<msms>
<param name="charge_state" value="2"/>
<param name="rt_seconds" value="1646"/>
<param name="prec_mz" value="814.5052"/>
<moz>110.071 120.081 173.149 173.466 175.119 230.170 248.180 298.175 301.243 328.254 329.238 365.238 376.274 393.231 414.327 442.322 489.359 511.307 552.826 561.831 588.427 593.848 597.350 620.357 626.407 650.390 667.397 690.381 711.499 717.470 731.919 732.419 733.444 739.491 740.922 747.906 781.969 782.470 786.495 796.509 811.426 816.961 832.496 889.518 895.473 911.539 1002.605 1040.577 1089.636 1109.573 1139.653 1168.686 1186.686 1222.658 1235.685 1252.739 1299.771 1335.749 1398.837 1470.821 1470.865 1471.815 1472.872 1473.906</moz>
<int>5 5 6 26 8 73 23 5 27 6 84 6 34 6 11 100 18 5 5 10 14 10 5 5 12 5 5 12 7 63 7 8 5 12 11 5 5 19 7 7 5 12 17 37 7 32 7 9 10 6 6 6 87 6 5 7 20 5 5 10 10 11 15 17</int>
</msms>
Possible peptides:
  (tmt)-VLPSIGN(deam)EVLK(tmt)	very high
Molecular formula: C69[13C]8H132N14[15N]2O21
Monoisotopic mass: 1626.9962 Da
Error: -0.2 ppm
Explained intensity: 69%
Bonds covered: 10 of 10
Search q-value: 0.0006
Organism: Chaetomium thermophilum
Measured neutral mass: 1626.996 Da
Stretches of unproven order: none
Labelled peaks:
- intact tag, 230.170
- int(LPS), 298.175
- a1, 301.243
- b1, 329.238
- y1, 376.274
- a2, 414.327
- b2, 442.322
- y2, 489.359
- y3, 588.427
- y9²⁺, 593.848
- b4, 626.407
- y10²⁺, 650.390
- a5, 711.499
- y4, 717.470
- b5, 739.491
- b6, 796.509
- y5, 832.496
- y6, 889.518
- b7, 911.539
- y7, 1002.605
- b8, 1040.577
- y8, 1089.636
- b9, 1139.653
- y9-H2O, 1168.686
- y9, 1186.686
- b10, 1252.739
- y10, 1299.771

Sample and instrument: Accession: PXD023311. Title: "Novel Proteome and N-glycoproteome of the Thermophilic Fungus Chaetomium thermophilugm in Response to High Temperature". Species of origin: Thermochaetoides thermophila. The sample: strain: CGMCC 3.17990; material: mycelium; medium: CCM medium; time: 3 days growth; temperature: 30, 50 and 55 °C mixed in one TMT set; fraction: 3. The peptides come from proteins digested with trypsin. Instrument: Q Exactive Plus, HCD.